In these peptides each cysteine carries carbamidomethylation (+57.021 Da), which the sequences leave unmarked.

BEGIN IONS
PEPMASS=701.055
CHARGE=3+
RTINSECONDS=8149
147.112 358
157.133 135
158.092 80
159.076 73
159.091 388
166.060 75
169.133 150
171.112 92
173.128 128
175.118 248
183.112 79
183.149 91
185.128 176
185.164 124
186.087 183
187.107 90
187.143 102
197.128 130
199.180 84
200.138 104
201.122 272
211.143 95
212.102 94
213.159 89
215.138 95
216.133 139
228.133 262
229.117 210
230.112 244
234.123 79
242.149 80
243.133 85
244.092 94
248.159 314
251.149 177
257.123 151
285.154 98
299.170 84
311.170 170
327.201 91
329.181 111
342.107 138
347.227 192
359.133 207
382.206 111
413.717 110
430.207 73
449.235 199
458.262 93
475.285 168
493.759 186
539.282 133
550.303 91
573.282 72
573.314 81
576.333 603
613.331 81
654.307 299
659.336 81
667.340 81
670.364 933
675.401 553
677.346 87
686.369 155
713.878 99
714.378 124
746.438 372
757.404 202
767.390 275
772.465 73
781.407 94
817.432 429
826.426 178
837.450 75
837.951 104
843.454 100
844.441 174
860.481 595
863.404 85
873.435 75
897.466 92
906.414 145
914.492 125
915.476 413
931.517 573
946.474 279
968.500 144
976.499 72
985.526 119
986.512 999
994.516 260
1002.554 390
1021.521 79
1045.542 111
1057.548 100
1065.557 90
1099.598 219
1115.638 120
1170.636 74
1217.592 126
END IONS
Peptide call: SKLEDIASAALAANAVTQVTK [near certain]
Modifications: none | Monoisotopic mass: 2100.1426 Da | Bonds covered: 18 of 20 | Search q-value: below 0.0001 | From protein: Sec1 family domain-containing protein 1 (SCFD1, A0A671V9B9) | Taxon: Sparus aurata | Neutral mass: 2100.143 Da
What each peak is:
* 147.11 = y1
* 157.13 = int. IA-CO
* 158.09 = int. AN-CO
* 159.08 = int. AS
* 171.11 = int. AV
* 173.13 = int. VT-CO
* 183.11 = int. VT-H2O
* 185.13 = int. IA
* 186.09 = int. AN
* 200.14 = int. QV-CO
* 201.12 = int. VT
* 212.10 = int. TQ-H2O
* 215.14 = int. LE-CO
* 216.13 = b2
* 228.13 = int. QV
* 229.12 = int. DI
* 230.11 = int. TQ
* 243.13 = int. LE
* 248.16 = y2
* 257.12 = int. AAN
* 285.15 = int. NAV
* 311.17 = int. VTQ-H2O
* 327.20 = int. AALA
* 329.18 = int. VTQ
* 347.23 = y3
* 413.72 = b8-H2O(2+)
* 449.24 = b9-H2O(2+)
* 458.26 = b4
* 475.29 = y4
* 493.76 = b10(2+)
* 550.30 = b11(2+)
* 573.28 = b5
* 576.33 = y5
* 675.40 = y6
* 686.37 = b6
* 713.88 = b15(2+)
* 714.38 = b15(2+) 13C
* 746.44 = y7
* 757.40 = b7
* 826.43 = b8-H2O
* 843.45 = y8-NH3
* 844.44 = b8
* 860.48 = y8
* 897.47 = b9-H2O
* 914.49 = y9-NH3
* 915.48 = b9
* 931.52 = y9
* 968.50 = b10-H2O
* 985.53 = y10-NH3
* 986.51 = b10
* 1002.55 = y10
* 1099.60 = b11
* 1115.64 = y11
* 1170.64 = b12

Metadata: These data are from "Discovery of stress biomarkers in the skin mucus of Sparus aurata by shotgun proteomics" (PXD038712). Taxonomy: Sparus aurata. Experimental condition: material: skin mucus; treatment: hypoxia. Digestion of the proteins employed trypsin. Mass spectrometer used: Q Exactive.